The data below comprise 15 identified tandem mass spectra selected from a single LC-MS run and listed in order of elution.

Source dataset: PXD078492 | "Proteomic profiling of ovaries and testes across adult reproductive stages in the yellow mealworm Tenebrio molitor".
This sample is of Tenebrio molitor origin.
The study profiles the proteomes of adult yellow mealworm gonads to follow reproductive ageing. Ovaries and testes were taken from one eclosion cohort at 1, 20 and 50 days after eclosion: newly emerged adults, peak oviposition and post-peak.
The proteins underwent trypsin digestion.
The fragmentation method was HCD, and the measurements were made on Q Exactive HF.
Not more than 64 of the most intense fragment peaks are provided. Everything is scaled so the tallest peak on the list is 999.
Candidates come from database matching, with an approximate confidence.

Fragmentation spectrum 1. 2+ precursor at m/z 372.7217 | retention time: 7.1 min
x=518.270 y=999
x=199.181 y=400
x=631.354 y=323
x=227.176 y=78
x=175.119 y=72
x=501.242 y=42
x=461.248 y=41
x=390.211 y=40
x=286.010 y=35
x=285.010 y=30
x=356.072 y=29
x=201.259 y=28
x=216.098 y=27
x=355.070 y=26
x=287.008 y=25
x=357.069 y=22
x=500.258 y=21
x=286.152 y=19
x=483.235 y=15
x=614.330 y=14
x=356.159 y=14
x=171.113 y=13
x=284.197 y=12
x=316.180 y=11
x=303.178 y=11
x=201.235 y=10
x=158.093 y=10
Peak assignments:
- y1-NH3+, 158.093
- int LG, 171.113
- y1+, 175.119
- a2+, 199.181
- int SQ, 216.098
- b2+, 227.176
- b3+, 284.197
- y2-NH3+, 286.152
- y2+, 303.178
- y6++, 316.180
- y3+, 390.211
- y4+, 461.248
- y5-H2O+, 500.258
- y5-NH3+, 501.242
- y5+, 518.270
- y6-NH3+, 614.330
- y6+, 631.354
Top hit: ILGASQR
Estimated confidence: 0.99
Other contenders: none close

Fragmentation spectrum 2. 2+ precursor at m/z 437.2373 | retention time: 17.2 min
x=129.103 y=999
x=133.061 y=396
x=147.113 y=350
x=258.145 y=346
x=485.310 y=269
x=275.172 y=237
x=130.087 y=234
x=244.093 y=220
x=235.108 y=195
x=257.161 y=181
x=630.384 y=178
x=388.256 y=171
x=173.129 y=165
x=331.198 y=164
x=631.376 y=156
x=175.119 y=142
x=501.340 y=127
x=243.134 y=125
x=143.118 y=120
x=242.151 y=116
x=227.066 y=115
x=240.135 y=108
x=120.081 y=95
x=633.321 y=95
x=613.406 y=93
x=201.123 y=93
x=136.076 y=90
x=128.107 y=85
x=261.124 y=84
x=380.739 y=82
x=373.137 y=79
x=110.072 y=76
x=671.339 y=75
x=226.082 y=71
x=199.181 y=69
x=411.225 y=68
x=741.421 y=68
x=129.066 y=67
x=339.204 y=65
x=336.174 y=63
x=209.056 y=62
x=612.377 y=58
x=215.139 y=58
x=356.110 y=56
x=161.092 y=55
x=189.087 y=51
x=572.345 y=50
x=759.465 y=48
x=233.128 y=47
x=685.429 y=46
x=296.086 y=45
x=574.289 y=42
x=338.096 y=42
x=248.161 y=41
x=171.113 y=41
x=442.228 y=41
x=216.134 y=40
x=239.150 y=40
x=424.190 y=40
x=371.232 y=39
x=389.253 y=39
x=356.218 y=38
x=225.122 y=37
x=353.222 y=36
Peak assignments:
- y1-H2O+, 129.103
- y1-NH3+, 130.087
- y1+, 147.113
- b2-H2O+, 226.082
- b2-NH3+, 227.066
- b2+, 244.093
- y2-H2O+, 257.161
- y2-NH3+, 258.145
- y2+, 275.172
- b3-NH3+, 356.110
- int ELI, 356.218
- y3-NH3+, 371.232
- b3+, 373.137
- y3+, 388.256
- y4+, 501.340
- y5-H2O+, 612.377
- y5+, 630.384
- y6-NH3+, 741.421
Top hit: DQELIQK
Estimated confidence: 0.99
Other contenders: none close

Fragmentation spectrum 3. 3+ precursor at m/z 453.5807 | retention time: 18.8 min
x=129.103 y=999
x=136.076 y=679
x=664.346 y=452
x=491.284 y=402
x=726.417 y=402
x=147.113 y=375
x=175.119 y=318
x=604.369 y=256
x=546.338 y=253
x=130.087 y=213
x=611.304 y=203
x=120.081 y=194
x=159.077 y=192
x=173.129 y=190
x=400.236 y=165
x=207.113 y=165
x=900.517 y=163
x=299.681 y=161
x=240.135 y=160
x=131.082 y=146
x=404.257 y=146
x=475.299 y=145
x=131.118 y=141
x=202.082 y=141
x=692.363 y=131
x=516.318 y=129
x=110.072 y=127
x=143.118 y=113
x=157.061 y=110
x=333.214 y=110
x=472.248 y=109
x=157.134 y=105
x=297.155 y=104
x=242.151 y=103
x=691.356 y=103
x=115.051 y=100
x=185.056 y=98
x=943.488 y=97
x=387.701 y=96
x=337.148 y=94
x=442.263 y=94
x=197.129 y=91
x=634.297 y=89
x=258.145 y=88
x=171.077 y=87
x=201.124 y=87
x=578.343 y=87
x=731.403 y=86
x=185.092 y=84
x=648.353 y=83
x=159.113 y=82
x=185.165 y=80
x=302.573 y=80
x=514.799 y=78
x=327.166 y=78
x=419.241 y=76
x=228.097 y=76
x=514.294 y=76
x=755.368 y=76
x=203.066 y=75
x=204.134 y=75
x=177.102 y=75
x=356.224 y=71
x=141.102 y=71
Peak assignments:
- y1-H2O+, 129.103
- y1-NH3+, 130.087
- y1+, 147.113
- b2-NH3+, 185.056
- b2+, 202.082
- y3+, 333.214
- y5+, 491.284
- y6+, 604.369
- b7+, 755.368
- y9+, 900.517
Top hit: SNEKPAQISASVK
Estimated confidence: 0.99
Other contenders: none close

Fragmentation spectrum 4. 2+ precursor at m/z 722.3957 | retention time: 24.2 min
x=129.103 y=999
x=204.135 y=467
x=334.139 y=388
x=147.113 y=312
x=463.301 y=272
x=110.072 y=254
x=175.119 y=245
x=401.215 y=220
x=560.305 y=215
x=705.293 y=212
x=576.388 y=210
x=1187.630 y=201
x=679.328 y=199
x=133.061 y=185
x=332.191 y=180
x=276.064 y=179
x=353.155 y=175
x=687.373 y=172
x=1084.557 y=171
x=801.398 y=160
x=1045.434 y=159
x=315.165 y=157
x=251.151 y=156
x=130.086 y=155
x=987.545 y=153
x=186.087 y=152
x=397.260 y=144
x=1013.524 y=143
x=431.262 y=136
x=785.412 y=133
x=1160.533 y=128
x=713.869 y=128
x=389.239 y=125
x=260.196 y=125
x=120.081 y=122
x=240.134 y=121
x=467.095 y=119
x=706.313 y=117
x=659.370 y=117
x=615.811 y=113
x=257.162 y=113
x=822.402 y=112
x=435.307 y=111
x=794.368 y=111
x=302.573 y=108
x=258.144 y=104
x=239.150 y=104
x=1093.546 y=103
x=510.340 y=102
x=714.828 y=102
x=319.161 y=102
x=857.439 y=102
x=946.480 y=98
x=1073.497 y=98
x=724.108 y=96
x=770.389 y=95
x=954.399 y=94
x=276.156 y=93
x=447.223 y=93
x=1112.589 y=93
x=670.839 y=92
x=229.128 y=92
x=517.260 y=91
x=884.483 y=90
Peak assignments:
- y1-H2O+, 129.103
- y1-NH3+, 130.086
- y1+, 147.113
- y2+, 204.135
- b2-H2O+, 239.150
- b2-NH3+, 240.134
- b2+, 257.162
- y3-NH3+, 315.165
- y3+, 332.191
- y4+, 431.262
- y5+, 560.305
- y6+, 659.370
- p-NH3++, 713.869
- b7+, 785.412
- b8+, 884.483
- y9+, 987.545
- b9+, 1013.524
- b10+, 1112.589
- y11+, 1187.630
Top hit: KQAESQLVEVQGK
Estimated confidence: 0.99
Other contenders: none close

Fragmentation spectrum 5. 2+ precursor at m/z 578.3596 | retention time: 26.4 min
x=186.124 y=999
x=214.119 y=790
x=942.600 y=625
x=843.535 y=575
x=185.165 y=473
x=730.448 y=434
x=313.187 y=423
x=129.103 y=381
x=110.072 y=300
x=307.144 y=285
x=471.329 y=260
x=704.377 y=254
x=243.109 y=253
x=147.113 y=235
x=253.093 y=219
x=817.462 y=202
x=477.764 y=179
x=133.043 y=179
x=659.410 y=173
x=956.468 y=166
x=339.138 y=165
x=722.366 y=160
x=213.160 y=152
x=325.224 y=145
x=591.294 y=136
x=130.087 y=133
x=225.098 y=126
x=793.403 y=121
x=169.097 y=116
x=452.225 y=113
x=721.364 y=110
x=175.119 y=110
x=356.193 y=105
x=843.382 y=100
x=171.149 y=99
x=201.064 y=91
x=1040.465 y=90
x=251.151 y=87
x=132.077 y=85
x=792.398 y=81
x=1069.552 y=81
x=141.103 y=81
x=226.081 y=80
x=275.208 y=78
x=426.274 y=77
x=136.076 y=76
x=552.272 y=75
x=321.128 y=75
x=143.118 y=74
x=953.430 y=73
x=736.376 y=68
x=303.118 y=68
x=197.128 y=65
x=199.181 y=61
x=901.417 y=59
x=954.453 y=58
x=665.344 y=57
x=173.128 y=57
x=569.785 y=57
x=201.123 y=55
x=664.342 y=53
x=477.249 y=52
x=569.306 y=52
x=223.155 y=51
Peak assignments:
- y1-H2O+, 129.103
- y1-NH3+, 130.087
- y1+, 147.113
- int VL-CO, 185.165
- a2+, 186.124
- int PV, 197.128
- int VL, 213.160
- b2+, 214.119
- y2+, 275.208
- b3+, 313.187
- int PVK, 325.224
- b4+, 426.274
- y4+, 471.329
- y6+, 659.410
- y7+, 730.448
- y8+, 843.535
- y9+, 942.600
Top hit: NVVLASTPVKK
Estimated confidence: 0.99
Other contenders: none close
Probable second peptide in the scan: NSHLINGLC(+57.02)K, 2+, precursor 578.30. Ions: y2+ 307.144, b4+ 452.225, y4+ 477.249, y5+ 591.294, y6+ 704.377, b7+ 736.376, y7+ 817.462

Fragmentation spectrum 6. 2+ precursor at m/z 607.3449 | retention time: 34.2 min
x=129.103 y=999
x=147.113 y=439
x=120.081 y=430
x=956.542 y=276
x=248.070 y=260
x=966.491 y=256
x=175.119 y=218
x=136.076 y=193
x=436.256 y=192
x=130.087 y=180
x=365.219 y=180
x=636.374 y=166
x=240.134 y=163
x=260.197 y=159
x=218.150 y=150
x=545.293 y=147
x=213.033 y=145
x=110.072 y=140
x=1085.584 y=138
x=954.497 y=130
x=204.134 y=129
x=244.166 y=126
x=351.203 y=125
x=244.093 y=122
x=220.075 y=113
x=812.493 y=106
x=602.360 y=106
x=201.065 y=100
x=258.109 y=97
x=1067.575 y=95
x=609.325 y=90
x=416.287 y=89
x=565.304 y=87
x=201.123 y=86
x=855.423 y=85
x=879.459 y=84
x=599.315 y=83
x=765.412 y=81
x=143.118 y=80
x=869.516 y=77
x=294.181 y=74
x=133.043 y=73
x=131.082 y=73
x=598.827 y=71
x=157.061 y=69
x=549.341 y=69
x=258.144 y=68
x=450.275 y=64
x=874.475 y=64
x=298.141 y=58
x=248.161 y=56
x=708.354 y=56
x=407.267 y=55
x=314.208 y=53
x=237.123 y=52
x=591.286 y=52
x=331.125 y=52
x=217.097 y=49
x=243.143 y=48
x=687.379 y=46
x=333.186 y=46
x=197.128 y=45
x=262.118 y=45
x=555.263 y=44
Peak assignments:
- y1-H2O+, 129.103
- y1-NH3+, 130.087
- y1+, 147.113
- b2-H2O+, 240.134
- int GEG, 244.093
- b2+, 258.144
- y2+, 260.197
- y4+, 416.287
- p-NH3++, 598.827
- y8+, 812.493
- b9+, 855.423
- y9+, 869.516
- b10+, 954.497
- y10+, 956.542
- b11+, 1067.575
- y11+, 1085.584
Top hit: KESGPLGEGVLK
Estimated confidence: 0.99
Other contenders: none close

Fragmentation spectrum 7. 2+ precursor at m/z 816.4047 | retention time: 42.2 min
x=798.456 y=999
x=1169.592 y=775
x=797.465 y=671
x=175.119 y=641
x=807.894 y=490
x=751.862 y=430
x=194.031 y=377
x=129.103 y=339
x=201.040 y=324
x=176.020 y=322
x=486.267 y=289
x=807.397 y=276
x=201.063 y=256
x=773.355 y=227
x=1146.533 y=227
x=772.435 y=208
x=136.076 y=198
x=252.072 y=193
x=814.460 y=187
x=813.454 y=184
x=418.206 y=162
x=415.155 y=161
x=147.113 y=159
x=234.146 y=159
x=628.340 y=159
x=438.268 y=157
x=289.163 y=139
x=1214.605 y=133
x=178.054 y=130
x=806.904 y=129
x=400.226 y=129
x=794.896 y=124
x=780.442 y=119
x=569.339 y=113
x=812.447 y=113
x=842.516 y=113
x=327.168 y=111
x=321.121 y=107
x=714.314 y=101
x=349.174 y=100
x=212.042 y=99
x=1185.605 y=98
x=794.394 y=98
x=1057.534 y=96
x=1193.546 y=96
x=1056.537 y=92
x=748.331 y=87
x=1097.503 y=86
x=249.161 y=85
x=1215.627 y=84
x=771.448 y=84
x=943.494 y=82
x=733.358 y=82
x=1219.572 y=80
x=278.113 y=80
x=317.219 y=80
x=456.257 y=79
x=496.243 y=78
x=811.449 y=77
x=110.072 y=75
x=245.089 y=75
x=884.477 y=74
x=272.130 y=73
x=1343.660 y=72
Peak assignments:
- y1+, 175.119
- y2+, 289.163
- y3+, 418.206
- b4+, 486.267
- y6+, 748.331
- p-H2O++, 807.397
- p-NH3++, 807.894
- b8+, 884.477
- y10+, 1146.533
- b11+, 1214.605
- b12+, 1343.660
Top hit: RLTDIGVENTDENR
Estimated confidence: 0.90
Other contenders: none close

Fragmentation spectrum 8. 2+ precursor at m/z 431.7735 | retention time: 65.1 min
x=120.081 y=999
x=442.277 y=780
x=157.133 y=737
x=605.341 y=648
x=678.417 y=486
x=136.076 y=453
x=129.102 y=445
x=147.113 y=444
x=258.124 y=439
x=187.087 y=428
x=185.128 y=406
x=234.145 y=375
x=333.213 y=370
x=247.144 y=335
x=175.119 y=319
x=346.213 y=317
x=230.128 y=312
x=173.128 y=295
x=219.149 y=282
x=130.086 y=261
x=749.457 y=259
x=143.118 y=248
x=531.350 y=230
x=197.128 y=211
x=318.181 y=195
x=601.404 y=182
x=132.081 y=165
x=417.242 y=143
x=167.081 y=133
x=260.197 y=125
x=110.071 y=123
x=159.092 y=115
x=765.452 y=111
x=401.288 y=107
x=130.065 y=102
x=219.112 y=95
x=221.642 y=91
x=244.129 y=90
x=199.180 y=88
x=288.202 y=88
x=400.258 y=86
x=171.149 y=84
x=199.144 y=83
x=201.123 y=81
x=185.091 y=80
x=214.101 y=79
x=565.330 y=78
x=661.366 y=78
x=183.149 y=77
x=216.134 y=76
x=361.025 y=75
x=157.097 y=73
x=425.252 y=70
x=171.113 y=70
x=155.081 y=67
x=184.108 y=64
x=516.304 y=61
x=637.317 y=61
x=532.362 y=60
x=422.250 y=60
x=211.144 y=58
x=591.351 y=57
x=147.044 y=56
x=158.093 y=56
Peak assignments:
- F immonium, 120.081
- y1-H2O+, 129.102
- y1-NH3+, 130.086
- y1+, 147.113
- a2+, 157.133
- b2+, 185.128
- y2-H2O+, 216.134
- y2+, 234.145
- int AFV, 318.181
- y3+, 333.213
- int FVV, 346.213
- y5+, 531.350
- y6+, 678.417
- y7+, 749.457
Top hit: LAFVVVSK
Estimated confidence: 0.99
Other contenders: none close

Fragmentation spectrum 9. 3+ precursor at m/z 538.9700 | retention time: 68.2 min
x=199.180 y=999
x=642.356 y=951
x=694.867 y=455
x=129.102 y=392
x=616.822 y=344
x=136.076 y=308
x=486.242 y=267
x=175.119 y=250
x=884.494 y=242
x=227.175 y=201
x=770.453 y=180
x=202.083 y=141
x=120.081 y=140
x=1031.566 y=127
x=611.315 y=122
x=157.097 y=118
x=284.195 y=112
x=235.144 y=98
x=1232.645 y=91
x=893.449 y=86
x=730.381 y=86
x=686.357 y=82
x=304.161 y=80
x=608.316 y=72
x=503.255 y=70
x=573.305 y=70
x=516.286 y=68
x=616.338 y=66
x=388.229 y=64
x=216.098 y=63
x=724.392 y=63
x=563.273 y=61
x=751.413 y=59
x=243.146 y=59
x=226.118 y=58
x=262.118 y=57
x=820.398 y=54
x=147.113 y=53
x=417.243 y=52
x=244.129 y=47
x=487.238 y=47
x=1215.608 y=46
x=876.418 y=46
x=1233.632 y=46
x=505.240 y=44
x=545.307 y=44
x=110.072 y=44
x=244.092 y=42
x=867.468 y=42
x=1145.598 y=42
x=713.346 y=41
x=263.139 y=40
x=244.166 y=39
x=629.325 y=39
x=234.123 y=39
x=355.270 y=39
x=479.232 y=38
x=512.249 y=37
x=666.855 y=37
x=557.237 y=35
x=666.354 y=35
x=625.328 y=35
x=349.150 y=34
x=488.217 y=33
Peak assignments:
- F immonium, 120.081
- int GV-CO, 129.102
- int GV, 157.097
- y1+, 175.119
- a2+, 199.180
- int SN, 202.083
- int PQ, 226.118
- b2+, 227.175
- int NF-CO, 234.123
- int NK, 243.146
- int GVS, 244.129
- int NF, 262.118
- b3+, 284.195
- y2+, 304.161
- int SNF, 349.150
- y3+, 417.243
- y8++, 516.286
- y4+, 545.307
- y9++, 573.305
- y10-NH3++, 608.316
- y10++, 616.822
- y5-NH3+, 625.328
- y5+, 642.356
- y11++, 666.354
- y11++ iso1, 666.855
- y12-NH3++, 686.357
- y12++, 694.867
- y13++, 751.413
- y6+, 770.453
- y7-NH3+, 867.468
- y7+, 884.494
- y8+, 1031.566
- y9+, 1145.598
- y10-NH3+, 1215.608
- y10+, 1232.645
Top hit: LIGVSNFNKPQIER
Estimated confidence: 0.99
Other contenders: none close
Probable second peptide in the scan: KGPDNVIYNLDNVR, 3+, precursor 539.62. Ions: y3+ 388.229, y4+ 503.255, b5+ 512.249, b6+ 611.315, y5+ 616.338, y6+ 730.381, y7+ 893.449

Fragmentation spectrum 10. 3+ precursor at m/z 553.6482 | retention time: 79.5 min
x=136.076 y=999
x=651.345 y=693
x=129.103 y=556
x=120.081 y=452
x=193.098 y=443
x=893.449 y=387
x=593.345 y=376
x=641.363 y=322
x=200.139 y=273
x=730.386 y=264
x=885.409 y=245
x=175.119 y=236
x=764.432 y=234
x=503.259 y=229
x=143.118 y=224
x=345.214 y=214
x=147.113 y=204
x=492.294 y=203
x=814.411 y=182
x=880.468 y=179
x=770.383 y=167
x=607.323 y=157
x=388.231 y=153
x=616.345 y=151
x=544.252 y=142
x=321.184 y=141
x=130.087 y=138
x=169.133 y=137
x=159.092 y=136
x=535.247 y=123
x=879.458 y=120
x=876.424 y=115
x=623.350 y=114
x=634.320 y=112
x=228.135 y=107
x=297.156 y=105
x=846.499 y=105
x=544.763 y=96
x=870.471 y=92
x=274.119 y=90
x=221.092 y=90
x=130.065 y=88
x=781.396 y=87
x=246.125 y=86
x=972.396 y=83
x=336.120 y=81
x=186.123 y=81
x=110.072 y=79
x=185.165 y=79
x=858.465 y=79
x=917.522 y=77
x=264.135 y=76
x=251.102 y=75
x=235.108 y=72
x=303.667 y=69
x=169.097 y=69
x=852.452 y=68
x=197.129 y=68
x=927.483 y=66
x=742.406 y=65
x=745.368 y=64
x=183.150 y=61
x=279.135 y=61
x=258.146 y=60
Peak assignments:
- F immonium, 120.081
- y1-H2O+, 129.103
- y1-NH3+, 130.087
- y1+, 147.113
- y4-H2O++, 228.135
- int PAQ, 297.156
- y6++, 321.184
- y3+, 345.214
- b5+, 593.345
- y6-H2O+, 623.350
- y6+, 641.363
- y7+, 742.406
- b8+, 846.499
- y9-H2O+, 852.452
- y9+, 870.471
- b9+, 917.522
Top hit: KFFGLPVGATPAQPTK
Estimated confidence: 0.90
Other contenders: none close

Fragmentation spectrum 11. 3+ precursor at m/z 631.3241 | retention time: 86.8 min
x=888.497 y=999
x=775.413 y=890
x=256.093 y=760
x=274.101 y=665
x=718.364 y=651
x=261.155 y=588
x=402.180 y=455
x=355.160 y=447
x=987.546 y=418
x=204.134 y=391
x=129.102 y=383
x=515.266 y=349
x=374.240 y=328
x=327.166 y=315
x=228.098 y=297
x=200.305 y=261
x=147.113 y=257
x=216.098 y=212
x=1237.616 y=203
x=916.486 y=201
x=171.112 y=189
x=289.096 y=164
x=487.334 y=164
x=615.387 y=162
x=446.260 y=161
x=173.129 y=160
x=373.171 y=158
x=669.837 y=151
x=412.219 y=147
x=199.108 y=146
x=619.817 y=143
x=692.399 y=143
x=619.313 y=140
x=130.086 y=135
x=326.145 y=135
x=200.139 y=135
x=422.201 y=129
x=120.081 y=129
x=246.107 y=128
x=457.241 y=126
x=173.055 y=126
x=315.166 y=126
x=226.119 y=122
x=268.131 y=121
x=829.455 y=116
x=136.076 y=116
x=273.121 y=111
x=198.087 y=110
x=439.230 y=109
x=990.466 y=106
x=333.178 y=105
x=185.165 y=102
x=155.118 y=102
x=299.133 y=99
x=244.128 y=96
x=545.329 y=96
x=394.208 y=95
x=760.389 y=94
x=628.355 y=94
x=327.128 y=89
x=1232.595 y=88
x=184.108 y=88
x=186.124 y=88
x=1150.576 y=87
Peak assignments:
- F immonium, 120.081
- y1-H2O+, 129.102
- y1-NH3+, 130.086
- Y immonium, 136.076
- y1+, 147.113
- y2-H2O+, 186.124
- y2+, 204.134
- int GTN, 273.121
- y3-H2O+, 315.166
- b4-H2O+, 326.145
- b4-NH3+, 327.128
- y3+, 333.178
- b5-H2O+, 439.230
- y4+, 446.260
- b5+, 457.241
- y5+, 545.329
- y11++, 619.313
- y11++ iso1, 619.817
- y12++, 669.837
- y6+, 692.399
- y13++, 718.364
- y7+, 829.455
- y8+, 916.486
- y10+, 1150.576
- y11+, 1237.616
Top hit: AGTNLPTSYASHFVLEGK
Estimated confidence: 0.99
Other contenders: none close

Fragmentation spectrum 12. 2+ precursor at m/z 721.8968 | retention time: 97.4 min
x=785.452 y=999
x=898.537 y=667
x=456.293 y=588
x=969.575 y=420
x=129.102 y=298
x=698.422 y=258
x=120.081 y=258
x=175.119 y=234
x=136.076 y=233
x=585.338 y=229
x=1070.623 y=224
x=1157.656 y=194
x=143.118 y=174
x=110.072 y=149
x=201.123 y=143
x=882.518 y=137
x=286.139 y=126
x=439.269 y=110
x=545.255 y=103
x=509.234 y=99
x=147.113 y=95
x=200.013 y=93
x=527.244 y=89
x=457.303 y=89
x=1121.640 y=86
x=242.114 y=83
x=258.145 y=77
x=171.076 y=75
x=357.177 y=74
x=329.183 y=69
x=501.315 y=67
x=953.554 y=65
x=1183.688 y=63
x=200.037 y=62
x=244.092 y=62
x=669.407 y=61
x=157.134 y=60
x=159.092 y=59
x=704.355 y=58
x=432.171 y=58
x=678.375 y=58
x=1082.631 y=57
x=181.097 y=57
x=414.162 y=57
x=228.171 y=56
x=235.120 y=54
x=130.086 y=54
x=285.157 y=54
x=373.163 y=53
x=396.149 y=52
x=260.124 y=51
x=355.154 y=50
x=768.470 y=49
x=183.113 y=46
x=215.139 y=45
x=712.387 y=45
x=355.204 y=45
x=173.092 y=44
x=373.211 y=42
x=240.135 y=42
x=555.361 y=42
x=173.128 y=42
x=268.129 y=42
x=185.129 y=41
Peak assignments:
- int AI-CO, 157.134
- int TA, 173.092
- int IS-CO, 173.128
- y1+, 175.119
- int IS-H2O, 183.113
- int AI, 185.129
- int IS, 201.123
- int STA-H2O, 242.114
- a3+, 258.145
- int STA, 260.124
- b3-H2O+, 268.129
- b3+, 286.139
- int ISTA, 373.211
- y4-NH3+, 439.269
- y4+, 456.293
- b6-H2O+, 527.244
- b6+, 545.255
- y5+, 585.338
- y6+, 698.422
- y7+, 785.452
- y8+, 898.537
- y9+, 969.575
- y10+, 1070.623
- y11+, 1157.656
Top hit: GDISTAISLEPALR
Estimated confidence: 0.99
Other contenders: none close

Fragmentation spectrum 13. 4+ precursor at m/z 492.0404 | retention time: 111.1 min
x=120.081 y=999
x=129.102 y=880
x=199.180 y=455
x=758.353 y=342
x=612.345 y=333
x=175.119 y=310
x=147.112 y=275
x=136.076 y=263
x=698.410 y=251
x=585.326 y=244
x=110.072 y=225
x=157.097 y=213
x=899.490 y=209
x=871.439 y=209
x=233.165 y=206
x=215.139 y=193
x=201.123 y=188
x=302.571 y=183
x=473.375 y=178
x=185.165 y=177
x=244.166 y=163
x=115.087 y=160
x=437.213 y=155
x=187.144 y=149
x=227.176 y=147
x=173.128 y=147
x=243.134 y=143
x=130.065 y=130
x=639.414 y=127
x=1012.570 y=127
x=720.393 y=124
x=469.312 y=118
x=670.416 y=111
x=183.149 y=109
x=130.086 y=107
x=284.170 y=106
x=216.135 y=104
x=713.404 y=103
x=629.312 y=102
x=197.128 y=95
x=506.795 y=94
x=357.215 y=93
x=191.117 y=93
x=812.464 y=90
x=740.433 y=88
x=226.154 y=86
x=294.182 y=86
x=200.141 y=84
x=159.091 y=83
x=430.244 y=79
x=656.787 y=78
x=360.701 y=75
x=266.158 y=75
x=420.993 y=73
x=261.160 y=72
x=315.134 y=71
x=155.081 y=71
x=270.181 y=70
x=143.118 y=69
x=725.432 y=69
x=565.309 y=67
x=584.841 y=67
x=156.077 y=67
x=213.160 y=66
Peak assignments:
- H immonium, 110.072
- y1-H2O+, 129.102
- y1-NH3+, 130.086
- y1+, 147.112
- int IVG, 270.181
- y2+, 284.170
- int GVLS, 357.215
- y10++, 506.795
- y12++, 584.841
- b5+, 585.326
- y6+, 612.345
- a6+, 670.416
- b6+, 698.410
- y7+, 725.432
- y8+, 812.464
- y9+, 899.490
- y10+, 1012.570
Top hit: KVDLEIVGVLSSLGATVHK
Estimated confidence: 0.99
Other contenders: none close

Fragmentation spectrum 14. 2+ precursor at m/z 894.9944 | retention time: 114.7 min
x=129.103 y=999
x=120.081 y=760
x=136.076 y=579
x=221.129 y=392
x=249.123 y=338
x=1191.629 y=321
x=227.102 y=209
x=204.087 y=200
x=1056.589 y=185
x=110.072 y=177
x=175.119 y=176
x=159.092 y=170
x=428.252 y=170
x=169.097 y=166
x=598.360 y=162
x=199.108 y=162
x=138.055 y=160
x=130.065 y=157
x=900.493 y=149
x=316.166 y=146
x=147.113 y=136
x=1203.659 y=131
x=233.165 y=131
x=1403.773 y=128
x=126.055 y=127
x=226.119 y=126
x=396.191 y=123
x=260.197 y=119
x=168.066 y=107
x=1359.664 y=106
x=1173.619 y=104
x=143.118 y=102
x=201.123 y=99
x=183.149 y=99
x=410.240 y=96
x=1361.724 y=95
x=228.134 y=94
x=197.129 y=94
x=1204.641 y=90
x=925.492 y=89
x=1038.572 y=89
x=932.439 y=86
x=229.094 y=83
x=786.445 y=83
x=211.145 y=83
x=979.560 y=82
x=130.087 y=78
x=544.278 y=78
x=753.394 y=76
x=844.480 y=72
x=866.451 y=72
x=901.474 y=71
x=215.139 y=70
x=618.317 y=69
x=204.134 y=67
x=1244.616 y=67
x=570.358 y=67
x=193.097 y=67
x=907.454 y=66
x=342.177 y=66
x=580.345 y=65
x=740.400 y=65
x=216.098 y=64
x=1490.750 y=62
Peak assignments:
- Y immonium, 136.076
- a2+, 143.118
- y2+, 260.197
- b4-H2O+, 410.240
- b4+, 428.252
- b6-H2O+, 580.345
- b6+, 598.360
- y7+, 866.451
- y8+, 979.560
- y10-H2O+, 1173.619
- y10+, 1191.629
- y12+, 1361.724
- y13+, 1490.750
Top hit: GLKEGLPDLSQYLDKL
Estimated confidence: 0.90
Other contenders: none close

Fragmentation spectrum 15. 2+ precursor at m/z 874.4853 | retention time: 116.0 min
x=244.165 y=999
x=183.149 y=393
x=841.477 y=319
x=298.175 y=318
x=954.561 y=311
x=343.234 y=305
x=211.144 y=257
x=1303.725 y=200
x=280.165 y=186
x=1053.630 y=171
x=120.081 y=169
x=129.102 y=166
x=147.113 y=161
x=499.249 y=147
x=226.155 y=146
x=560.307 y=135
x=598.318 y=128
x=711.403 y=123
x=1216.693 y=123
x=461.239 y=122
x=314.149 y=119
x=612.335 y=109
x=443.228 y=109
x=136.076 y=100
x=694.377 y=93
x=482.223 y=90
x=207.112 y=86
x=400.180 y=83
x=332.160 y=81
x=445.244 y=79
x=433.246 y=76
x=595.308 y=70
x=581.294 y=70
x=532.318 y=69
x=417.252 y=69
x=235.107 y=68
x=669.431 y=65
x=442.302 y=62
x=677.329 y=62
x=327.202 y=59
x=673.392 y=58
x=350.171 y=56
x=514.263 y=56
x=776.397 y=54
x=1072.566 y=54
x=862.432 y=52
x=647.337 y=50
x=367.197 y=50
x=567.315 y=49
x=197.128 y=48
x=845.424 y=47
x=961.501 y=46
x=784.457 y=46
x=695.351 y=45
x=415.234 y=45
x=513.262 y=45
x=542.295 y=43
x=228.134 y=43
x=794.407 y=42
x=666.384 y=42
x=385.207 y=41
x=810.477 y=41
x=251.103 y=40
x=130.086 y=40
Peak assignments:
- F immonium, 120.081
- y1-H2O+, 129.102
- y1-NH3+, 130.086
- Y immonium, 136.076
- y1+, 147.113
- int PL-CO, 183.149
- int VP, 197.128
- a2+, 207.112
- int PL, 211.144
- y2-H2O+, 226.155
- int NL, 228.134
- b2+, 235.107
- y2+, 244.165
- int SY, 251.103
- int SPL-H2O, 280.165
- int SPL, 298.175
- b3-H2O+, 314.149
- int NLV, 327.202
- b3+, 332.160
- y3+, 343.234
- int SYV, 350.171
- int SPLS, 385.207
- int LGDN, 400.180
- a4+, 417.252
- int YVLG, 433.246
- y4+, 442.302
- b4+, 445.244
- int PLSY, 461.239
- b5-H2O+, 514.263
- int PLSYV, 560.307
- y6+, 669.431
- int PLSYVL, 673.392
- b6-H2O+, 677.329
- b7-H2O+, 776.397
- y7+, 784.457
- b7+, 794.407
- y8+, 841.477
- y9+, 954.561
- y10+, 1053.630
- y11+, 1216.693
- y12+, 1303.725
Top hit: FSPLSYVLGDNLVVPK
Estimated confidence: 0.99
Other contenders: none close